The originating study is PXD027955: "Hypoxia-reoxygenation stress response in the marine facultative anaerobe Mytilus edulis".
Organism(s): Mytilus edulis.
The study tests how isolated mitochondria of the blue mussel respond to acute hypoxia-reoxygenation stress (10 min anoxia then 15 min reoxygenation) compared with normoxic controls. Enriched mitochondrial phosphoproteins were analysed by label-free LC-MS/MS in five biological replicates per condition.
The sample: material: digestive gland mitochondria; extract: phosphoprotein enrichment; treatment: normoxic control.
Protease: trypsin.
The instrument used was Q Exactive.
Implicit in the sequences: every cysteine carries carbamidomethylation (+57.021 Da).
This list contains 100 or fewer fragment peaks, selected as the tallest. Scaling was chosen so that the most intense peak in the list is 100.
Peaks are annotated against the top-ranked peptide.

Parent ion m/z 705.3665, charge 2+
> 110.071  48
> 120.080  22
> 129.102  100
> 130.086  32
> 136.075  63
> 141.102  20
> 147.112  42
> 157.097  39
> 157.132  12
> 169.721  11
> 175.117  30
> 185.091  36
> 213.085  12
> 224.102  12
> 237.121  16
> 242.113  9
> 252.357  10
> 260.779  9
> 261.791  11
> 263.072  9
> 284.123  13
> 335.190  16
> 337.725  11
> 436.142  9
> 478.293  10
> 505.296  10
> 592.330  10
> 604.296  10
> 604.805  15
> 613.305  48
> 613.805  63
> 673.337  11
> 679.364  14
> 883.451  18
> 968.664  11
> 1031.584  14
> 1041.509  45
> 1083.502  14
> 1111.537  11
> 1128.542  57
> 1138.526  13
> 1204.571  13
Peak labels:
147.11,y(1) +K
335.19,y(3) +ST
505.30,y(5) +AV
592.33,y(6) +S
679.36,y(7) +S
883.45,y(9) +GF
1041.51,y(11) +GT
1128.54,y(12) +S
613.31,y(13)++ +P
129.10,y(1)-H2O
130.09,y(1)-NH3
1111.54,y(12)-NH3
604.30,y(13)-H2O++
604.81,y(13)-NH3++
157.13,a(2)
224.10,internal-PSG-H2O
242.11,internal-PSG
120.08,immonium F
613.81,y(13)++ 13C
Candidates:
* LAPSGTGFSSAVSTK (prob. 0.99)
Modified residues: none
Calculated monoisotopic mass: 1408.7198 Da
Mass error: -1.0 ppm
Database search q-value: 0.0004